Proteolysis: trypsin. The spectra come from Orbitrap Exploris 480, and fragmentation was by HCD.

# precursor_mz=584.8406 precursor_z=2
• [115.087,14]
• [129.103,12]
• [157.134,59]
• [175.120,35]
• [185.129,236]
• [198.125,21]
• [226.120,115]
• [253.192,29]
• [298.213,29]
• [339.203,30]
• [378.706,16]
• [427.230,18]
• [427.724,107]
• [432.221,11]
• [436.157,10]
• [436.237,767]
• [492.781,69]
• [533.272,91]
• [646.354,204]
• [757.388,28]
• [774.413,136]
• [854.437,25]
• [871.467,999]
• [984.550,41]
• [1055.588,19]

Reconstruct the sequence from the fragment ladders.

Precursor record: m/z 584.8406 | charge 2+ | neutral mass 1167.667 Da.

Stepping through the y ions from the C-terminus, beginning from water plus a proton (19.018):
y1 175.120: +156.102 = R
y3 432.221: +257.101 = possibly A + W, or E + Q (order not shown)
y4 533.272: +101.051 = T
y5 646.354: +113.082 = L/I
y6 774.413: +128.059 = Q
y7 871.467: +97.054 = P
y8 984.550: +113.083 = L/I
y9 1055.588: +71.038 = A
Between the last y ion and the whole peptide (MH+): 113.09 = L/I

b-ion ladder, read starting at the N-terminus, from a single proton (1.007):
b2 185.129: +184.122 = possibly A + L/I (order not shown)
b3 298.213: +113.084 = L/I

Combined: LALPQLT(257.101 Da)R. These steps give only the mass of each gap. L stands for leucine or isoleucine, which have the same mass.

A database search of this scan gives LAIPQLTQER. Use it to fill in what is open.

257.101 Da is QE, whose residues add up to 257.101.
The peptide's calculated mass is 1167.661 Da.

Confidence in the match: almost certain
Peak identities:
| m/z | ion |
|---|---|
| 157.134 | a2 |
| 175.120 | y1 |
| 185.129 | b2 |
| 198.125 | internal PQ-CO |
| 226.120 | internal PQ |
| 298.213 | b3 |
| 339.203 | internal IPQ |
| 378.706 | y6-H2O(2+) |
| 427.230 | y7-H2O(2+) |
| 427.724 | y7-NH3(2+) |
| 432.221 | y3 |
| 436.237 | y7(2+) |
| 492.781 | y8(2+) |
| 533.272 | y4 |
| 646.354 | y5 |
| 757.388 | y6-NH3 |
| 774.413 | y6 |
| 854.437 | y7-NH3 |
| 871.467 | y7 |
| 984.550 | y8 |
| 1055.588 | y9 |